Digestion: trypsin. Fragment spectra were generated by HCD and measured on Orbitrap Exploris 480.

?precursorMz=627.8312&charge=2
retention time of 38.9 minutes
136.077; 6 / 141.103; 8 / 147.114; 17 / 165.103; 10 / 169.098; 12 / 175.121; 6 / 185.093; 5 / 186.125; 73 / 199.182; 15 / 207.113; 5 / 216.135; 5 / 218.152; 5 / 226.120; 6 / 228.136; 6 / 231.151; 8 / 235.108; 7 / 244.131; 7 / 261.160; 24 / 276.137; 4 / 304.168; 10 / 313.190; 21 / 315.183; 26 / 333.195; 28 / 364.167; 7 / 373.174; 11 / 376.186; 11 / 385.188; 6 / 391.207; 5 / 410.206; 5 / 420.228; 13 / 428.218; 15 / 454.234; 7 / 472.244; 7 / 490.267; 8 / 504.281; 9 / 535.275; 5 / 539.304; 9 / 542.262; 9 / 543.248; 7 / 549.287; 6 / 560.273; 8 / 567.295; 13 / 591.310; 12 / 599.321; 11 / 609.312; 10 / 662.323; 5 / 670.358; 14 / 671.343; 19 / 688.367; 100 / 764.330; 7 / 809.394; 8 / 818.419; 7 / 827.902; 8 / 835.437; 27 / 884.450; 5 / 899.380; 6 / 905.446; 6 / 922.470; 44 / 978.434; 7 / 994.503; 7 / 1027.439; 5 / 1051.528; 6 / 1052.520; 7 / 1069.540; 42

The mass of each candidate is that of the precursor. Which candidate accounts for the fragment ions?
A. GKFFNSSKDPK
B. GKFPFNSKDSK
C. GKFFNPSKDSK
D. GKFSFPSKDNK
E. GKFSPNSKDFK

Answer D: GKFSFPSKDNK.

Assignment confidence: 0.99
Peak annotations: 147.114 (y1), 169.098 (b2-NH3), 185.093 (int(PS)), 186.125 (b2), 207.113 (int(FS-CO)), 216.135 (int(SK)), 235.108 (int(FS)), 244.131 (y2-NH3), 261.160 (y2), 313.190 (int(PSK)), 315.183 (b3-H2O), 333.195 (b3), 376.186 (y3), 420.228 (b4), 428.218 (int(PSKD)), 504.281 (y4), 535.275 (y9++), 539.304 (a5), 542.262 (int(PSKDN)), 549.287 (b5-H2O), 567.295 (b5), 591.310 (y5), 599.321 (y10++), 670.358 (y6-H2O), 671.343 (y6-NH3), 688.367 (y6), 835.437 (y7), 905.446 (y8-NH3), 922.470 (y8), 994.503 (b9), 1051.528 (y9-H2O), 1052.520 (y9-NH3), 1069.540 (y9)